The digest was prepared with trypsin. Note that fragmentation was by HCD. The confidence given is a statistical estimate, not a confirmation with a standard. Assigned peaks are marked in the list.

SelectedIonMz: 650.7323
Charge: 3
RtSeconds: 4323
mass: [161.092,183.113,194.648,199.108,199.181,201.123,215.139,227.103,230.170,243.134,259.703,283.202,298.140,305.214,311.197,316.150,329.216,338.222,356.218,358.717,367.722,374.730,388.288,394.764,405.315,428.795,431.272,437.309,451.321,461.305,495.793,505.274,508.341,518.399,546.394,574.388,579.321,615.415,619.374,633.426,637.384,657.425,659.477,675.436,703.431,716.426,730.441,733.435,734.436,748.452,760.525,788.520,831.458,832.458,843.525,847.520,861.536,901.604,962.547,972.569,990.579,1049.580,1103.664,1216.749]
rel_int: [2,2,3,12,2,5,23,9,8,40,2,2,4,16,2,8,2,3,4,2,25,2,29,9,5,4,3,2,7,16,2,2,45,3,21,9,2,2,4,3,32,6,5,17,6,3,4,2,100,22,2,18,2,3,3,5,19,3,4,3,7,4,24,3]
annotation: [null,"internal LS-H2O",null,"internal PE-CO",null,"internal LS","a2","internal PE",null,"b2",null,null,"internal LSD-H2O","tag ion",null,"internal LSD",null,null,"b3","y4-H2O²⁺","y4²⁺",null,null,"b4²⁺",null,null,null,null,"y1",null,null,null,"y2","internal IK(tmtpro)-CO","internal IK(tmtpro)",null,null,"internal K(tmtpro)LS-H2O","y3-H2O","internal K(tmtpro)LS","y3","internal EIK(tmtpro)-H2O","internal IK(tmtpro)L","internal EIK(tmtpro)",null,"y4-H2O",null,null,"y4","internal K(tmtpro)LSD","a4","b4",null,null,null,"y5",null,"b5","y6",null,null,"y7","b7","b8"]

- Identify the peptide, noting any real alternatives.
  IEIK(tmtpro)LSDIPEGK(tmtpro)
Chance of being right: 0.99